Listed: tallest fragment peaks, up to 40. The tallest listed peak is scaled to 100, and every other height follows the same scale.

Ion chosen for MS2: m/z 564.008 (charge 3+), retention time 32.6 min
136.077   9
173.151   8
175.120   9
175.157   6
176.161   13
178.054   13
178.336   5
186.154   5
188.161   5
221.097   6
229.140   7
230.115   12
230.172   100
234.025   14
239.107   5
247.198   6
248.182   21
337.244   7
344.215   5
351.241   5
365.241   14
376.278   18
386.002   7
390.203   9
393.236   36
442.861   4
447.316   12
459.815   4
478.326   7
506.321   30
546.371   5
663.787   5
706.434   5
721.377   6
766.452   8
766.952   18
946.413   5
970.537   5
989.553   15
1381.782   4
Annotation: 376.278 (y1), 706.434 (y5), 989.553 (y8), 344.215 (b1), 351.241 (b2++), 230.172 (whole tag)
Candidates, best first:
* [TMT6plex]-NK[TMT6plex]PGEGSSVK[TMT6plex]	90%
Mods: a TMT 6/10/11-plex tag on the N-terminus, a TMT 6/10/11-plex tag on K2 and a TMT 6/10/11-plex tag on K10 | Molecular formula: C65[13C]12H131N16[15N]3O22 | Bond coverage: 4 of 9 | From protein: A-kinase anchor protein 7 isoforms alpha and beta (AKAP7, O43687) | Position in protein: 79-88 | Residues whose order the peaks leave open: P3-E5, G6-V9

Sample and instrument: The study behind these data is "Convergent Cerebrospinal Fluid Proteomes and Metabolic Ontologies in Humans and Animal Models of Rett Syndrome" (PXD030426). The study covers Homo sapiens and Rattus norvegicus. Digest: trypsin. The fragmentation method was HCD, and the measurements were made on Orbitrap Fusion Lumos.